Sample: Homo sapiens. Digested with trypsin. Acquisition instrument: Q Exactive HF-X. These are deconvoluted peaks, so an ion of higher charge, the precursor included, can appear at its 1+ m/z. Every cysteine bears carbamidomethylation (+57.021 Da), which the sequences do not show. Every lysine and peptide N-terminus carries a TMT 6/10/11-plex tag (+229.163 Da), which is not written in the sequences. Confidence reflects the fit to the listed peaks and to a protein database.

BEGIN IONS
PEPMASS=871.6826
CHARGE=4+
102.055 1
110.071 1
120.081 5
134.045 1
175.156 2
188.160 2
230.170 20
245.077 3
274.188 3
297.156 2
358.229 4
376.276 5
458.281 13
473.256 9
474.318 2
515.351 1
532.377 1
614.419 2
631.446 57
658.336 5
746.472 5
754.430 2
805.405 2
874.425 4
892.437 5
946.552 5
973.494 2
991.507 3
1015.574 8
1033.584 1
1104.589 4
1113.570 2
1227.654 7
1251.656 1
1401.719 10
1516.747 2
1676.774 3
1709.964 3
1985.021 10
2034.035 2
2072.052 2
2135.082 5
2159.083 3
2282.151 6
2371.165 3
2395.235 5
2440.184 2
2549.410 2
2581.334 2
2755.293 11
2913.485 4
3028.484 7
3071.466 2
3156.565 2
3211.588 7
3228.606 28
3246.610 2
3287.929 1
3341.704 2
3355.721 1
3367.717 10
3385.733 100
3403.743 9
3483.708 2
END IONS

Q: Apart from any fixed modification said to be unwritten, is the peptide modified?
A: Yes. The peptide carries the following: phosphorylation on S18.

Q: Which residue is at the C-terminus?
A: Lysine, written K.

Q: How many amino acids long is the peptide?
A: 24 residues.

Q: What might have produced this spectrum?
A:
* QDGQFSVLFTKCDSSPDS(+79.97)AEDVRK (very likely)
* QDGQFSVLFTKCDSS(+79.97)PDSAEDVRK (long shot)
The peaks do not settle the modification site.

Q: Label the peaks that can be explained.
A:
376.276 y(1)
532.377 y(2)
631.446 y(3)
746.472 y(4)
946.552 y(6)
358.229 b(1)
473.256 b(2)
658.336 b(4)
805.405 b(5)
892.437 b(6)
991.507 b(7)
1104.589 b(8)
1251.656 b(9)
1709.964 b(11)
1985.021 b(13)
2072.052 b(14)
2159.083 b(15)
2371.165 b(17)
515.351 y(2)-NH3
614.419 y(3)-NH3
1015.574 y(7)-H3PO4
1227.654 y(9)-H3PO4
1401.719 y(11)-H3PO4
1516.747 y(12)-H3PO4
1676.774 y(13)-H3PO4
2034.035 y(14)-H3PO4
2135.082 y(15)-H3PO4
2282.151 y(16)-H3PO4
2395.235 y(17)-H3PO4
2581.334 y(19)-H3PO4
2913.485 y(22)-H3PO4
874.425 b(6)-H2O
973.494 b(7)-H2O
2440.184 b(18)-H3PO4
2755.293 b(21)-H3PO4
3483.708 prec
245.077 int ED
102.055 Imm-E
120.081 Imm-F
230.170 intact tag

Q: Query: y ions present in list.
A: y1, y2, y3, y4 and y6.

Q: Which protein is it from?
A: Alpha-2-HS-glycoprotein (AHSG, P12763, Bos taurus), residues 121 to 144.